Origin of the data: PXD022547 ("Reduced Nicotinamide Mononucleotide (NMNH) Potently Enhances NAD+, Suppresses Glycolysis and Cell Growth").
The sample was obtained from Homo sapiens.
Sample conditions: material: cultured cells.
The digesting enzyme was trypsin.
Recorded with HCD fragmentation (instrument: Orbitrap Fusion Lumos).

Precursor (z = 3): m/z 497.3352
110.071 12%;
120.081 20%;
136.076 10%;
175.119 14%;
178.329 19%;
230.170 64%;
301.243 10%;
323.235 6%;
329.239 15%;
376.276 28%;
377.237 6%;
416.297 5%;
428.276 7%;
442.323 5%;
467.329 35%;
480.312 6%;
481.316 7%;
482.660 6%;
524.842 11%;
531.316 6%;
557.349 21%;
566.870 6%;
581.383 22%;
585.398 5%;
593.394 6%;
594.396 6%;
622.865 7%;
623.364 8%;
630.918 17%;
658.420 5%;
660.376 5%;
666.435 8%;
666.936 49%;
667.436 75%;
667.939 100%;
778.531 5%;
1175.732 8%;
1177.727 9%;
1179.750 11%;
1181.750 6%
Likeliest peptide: [TMT6plex]-VLDVTK[TMT6plex]K[TMT6plex] (95%)
Elemental formula: C60[13C]12H127N12[15N]3O17
Monoisotopic mass: 1488.9848 Da
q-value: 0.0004
Precursor neutral mass: 1488.984 Da
Fragment ions: 376.276 = y1, 467.329 = y4^2, 524.842 = y5^2, 581.383 = y6^2, 329.239 = b1, 442.323 = b2, 557.349 = b3, 301.243 = a1, 230.170 = tag ion